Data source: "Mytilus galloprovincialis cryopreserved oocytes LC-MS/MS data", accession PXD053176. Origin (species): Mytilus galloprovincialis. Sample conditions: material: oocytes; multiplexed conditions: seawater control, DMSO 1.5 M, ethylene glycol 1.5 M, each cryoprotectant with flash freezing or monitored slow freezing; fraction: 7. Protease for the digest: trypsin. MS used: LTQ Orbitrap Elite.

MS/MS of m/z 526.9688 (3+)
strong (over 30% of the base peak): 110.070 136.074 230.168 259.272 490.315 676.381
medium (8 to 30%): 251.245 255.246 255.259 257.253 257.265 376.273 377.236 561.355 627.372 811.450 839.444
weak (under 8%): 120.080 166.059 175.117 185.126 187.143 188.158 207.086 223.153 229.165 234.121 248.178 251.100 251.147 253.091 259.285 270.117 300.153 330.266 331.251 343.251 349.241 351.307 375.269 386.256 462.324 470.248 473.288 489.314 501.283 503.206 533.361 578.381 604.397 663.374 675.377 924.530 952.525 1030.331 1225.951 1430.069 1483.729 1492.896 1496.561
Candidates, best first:
1) (+229.16)-FLADYLHNK(+229.16) (secure, 99%)
Modified residues: a TMT 6/10/11-plex tag on the N-terminus and a TMT 6/10/11-plex tag on K9
Theoretical neutral mass: 1577.8972 Da
Mass error: -8.0 ppm
Cleavages seen: 7 of 8
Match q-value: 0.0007
Organism: Mytilus galloprovincialis
Order taken from the database: H7-N8
Annotation: 676.381 (b4); 490.315 (b2); 110.070 (imm H); 230.168 (tag ion); 136.074 (imm Y); 627.372 (y3); 839.444 (b5); 377.236 (b1); 376.273 (y1); 561.355 (b3); 811.450 (a5); 349.241 (a1); 473.288 (y2-NH3); 952.525 (b6); 120.080 (imm F); 462.324 (a2); 300.153 (int. LAD); 251.147 (int. LH); 223.153 (int. LH-CO); 924.530 (a6); 533.361 (a3); 185.126 (int. LA)